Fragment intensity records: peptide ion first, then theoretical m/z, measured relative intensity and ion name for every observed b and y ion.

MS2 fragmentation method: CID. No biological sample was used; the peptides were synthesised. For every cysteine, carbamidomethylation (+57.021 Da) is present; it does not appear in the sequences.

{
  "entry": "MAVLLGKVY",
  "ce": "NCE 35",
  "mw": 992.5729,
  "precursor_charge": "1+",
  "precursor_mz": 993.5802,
  "peaks": [[302.153,3.0,"b3"],[409.245,3.0,"y3"],[415.237,5.0,"b4"],[466.266,5.0,"y4"],[528.321,13.0,"b5"],[579.350,4.0,"y5"],[585.343,10.0,"b6"],[692.434,5.0,"y6"],[713.438,15.0,"b7"],[791.503,2.0,"y7"],[812.506,100.0,"b8"]]
}

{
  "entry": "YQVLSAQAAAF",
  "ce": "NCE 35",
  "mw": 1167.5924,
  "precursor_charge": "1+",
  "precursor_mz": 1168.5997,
  "peaks": [[504.282,2.0,"b4"],[507.256,3.0,"y5"],[578.293,3.0,"y6"],[662.351,3.0,"b6"],[665.325,3.0,"y7"],[778.409,6.0,"y8"],[790.409,7.0,"b7"],[861.446,23.0,"b8"],[877.478,4.0,"y9"],[932.484,45.0,"b9"],[1003.521,100.0,"b10"],[1005.536,1.0,"y10"]]
}

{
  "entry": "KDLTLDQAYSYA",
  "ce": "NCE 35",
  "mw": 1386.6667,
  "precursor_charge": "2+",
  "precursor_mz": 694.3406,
  "peaks": [[244.129,23.1,"b2"],[253.118,17.3,"y2"],[340.150,13.5,"y3"],[343.690,5.8,"b6^2"],[357.213,5.8,"b3"],[443.237,3.8,"b8^2"],[458.261,9.6,"b4"],[503.214,19.2,"y4"],[568.285,19.2,"b10^2"],[571.345,30.8,"b5"],[574.251,21.2,"y5"],[649.817,100.0,"b11^2"],[686.372,13.5,"b6"],[702.309,1.9,"y6"],[814.430,28.9,"b7"],[817.336,25.0,"y7"],[885.468,36.5,"b8"],[930.420,9.6,"y8"],[1031.468,7.7,"y9"],[1048.531,55.8,"b9"],[1135.563,55.8,"b10"],[1144.552,3.8,"y10"]]
}

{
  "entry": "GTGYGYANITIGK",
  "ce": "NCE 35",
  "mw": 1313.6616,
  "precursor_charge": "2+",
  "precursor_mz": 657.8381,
  "peaks": [[204.134,11.0,"y2"],[317.218,14.0,"y3"],[379.161,10.0,"b4"],[418.266,49.0,"y4"],[436.183,5.0,"b5"],[468.761,2.0,"y9^2"],[531.350,8.0,"y5"],[550.293,18.0,"y10^2"],[578.803,45.0,"y11^2"],[599.246,9.0,"b6"],[629.327,11.0,"y12^2"],[645.393,24.0,"y6"],[670.283,2.0,"b7"],[716.430,63.0,"y7"],[784.326,2.0,"b8"],[879.493,45.0,"y8"],[897.410,11.0,"b9"],[936.515,100.0,"y9"],[998.458,7.0,"b10"],[1099.578,5.0,"y10"],[1111.542,19.0,"b11"],[1156.600,8.0,"y11"],[1168.563,3.0,"b12"]]
}

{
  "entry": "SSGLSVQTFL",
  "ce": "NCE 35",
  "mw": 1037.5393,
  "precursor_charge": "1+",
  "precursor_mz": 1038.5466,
  "peaks": [[380.218,3.1,"y3"],[508.277,20.3,"y4"],[531.277,9.4,"b6"],[607.345,7.8,"y5"],[659.336,25.0,"b7"],[694.377,6.2,"y6"],[760.384,32.8,"b8"],[807.461,3.1,"y7"],[864.483,17.2,"y8"],[907.452,100.0,"b9"]]
}

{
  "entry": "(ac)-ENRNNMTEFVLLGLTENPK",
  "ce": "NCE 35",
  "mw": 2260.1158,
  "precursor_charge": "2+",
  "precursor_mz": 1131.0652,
  "peaks": [[358.208,13.0,"y3"],[442.204,6.0,"b3"],[487.251,5.0,"y4"],[542.324,2.0,"y10^2"],[556.247,9.0,"b4"],[588.299,21.0,"y5"],[589.748,12.0,"b9^2"],[615.858,5.0,"y11^2"],[639.283,11.0,"b10^2"],[670.290,7.0,"b5"],[680.380,1.0,"y12^2"],[695.825,12.0,"b11^2"],[701.383,9.0,"y6"],[730.903,6.0,"y13^2"],[752.367,6.0,"b12^2"],[758.404,70.0,"y7"],[780.877,7.0,"b13^2"],[796.424,2.0,"y14^2"],[801.331,19.0,"b6"],[837.419,5.0,"b14^2"],[853.445,13.0,"y15^2"],[871.488,40.0,"y8"],[887.943,8.0,"b15^2"],[902.378,18.0,"b7"],[910.467,3.0,"y16^2"],[952.465,8.0,"b16^2"],[984.572,58.0,"y9"],[988.517,6.0,"y17^2"],[1009.486,23.0,"b17^2"],[1031.421,73.0,"b8"],[1045.539,88.0,"y18^2"],[1058.012,36.0,"b18^2"],[1083.641,18.0,"y10"],[1178.490,34.0,"b9"],[1230.709,32.0,"y11"],[1277.558,81.0,"b10"],[1359.752,12.0,"y12"],[1390.642,60.0,"b11"],[1460.800,13.0,"y13"],[1503.726,100.0,"b12"],[1560.748,22.0,"b13"],[1591.840,5.0,"y14"],[1673.832,25.0,"b14"],[1705.883,3.0,"y15"],[1774.879,11.0,"b15"],[1819.926,7.0,"y16"],[1903.922,24.0,"b16"]]
}

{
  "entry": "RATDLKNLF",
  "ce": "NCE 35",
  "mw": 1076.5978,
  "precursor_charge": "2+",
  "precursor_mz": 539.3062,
  "peaks": [[166.086,4.0,"y1"],[228.146,15.0,"b2"],[279.170,10.0,"y2"],[329.193,3.0,"b3"],[343.203,10.0,"b6^2"],[375.213,2.0,"y6^2"],[393.213,4.0,"y3"],[400.225,25.0,"b7^2"],[425.737,4.0,"y7^2"],[444.220,83.0,"b4"],[456.767,100.0,"b8^2"],[521.308,24.0,"y4"],[557.304,47.0,"b5"],[634.392,35.0,"y5"],[685.399,82.0,"b6"],[799.442,17.0,"b7"],[912.526,4.0,"b8"]]
}